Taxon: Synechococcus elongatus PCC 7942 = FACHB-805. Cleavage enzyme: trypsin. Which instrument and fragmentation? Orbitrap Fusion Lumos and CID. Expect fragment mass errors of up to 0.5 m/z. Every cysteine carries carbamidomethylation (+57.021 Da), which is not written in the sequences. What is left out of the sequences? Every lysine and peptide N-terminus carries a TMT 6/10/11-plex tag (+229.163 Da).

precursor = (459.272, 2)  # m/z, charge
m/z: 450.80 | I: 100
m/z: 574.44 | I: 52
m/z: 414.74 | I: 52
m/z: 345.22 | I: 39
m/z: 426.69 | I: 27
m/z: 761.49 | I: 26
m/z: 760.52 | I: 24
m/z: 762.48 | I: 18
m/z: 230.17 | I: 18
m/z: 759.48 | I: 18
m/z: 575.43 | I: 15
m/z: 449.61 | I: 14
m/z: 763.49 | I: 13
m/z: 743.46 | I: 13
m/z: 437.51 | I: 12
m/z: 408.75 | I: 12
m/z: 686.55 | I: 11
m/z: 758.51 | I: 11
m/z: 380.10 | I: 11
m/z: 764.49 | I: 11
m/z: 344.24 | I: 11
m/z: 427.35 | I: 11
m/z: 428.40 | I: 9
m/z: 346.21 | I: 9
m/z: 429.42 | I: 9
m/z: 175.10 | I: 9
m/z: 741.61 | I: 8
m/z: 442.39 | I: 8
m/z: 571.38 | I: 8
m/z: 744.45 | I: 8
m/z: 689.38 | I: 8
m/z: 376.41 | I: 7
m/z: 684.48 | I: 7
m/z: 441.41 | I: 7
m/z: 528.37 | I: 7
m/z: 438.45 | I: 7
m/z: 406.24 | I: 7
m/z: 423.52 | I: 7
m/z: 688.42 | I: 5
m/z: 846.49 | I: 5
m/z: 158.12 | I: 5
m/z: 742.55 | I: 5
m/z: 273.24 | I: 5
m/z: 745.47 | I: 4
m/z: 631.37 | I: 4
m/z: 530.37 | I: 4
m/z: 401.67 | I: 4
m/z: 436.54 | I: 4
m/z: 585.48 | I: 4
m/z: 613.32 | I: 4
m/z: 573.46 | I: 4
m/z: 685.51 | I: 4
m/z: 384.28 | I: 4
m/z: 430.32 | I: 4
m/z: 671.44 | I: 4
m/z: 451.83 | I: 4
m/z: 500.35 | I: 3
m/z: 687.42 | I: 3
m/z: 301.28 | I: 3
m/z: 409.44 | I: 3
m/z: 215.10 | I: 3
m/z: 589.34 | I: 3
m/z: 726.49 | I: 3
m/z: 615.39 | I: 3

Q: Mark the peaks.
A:
m/z 175.10: y1
m/z 574.44: y6
m/z 344.24: b1
m/z 528.37: b3
m/z 585.48: b4
m/z 686.55: b5
m/z 743.46: b6
m/z 158.12: y1-NH3
m/z 215.10: y2-NH3
m/z 726.49: b6-NH3
m/z 500.35: a3
m/z 575.43: y6 13C
m/z 687.42: b5 13C
m/z 744.45: b6 13C

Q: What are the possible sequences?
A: NLAGTGR
P(correct): 0.90
Also possible: n/a

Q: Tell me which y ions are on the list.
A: y1 and y6.

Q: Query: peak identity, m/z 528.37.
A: The peak at m/z 528.37 is the ion b3, which here means the first 3 residues (NLA), charge 1+.

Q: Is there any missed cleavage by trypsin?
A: None.

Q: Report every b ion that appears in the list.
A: b1, b3, b4, b5 and b6.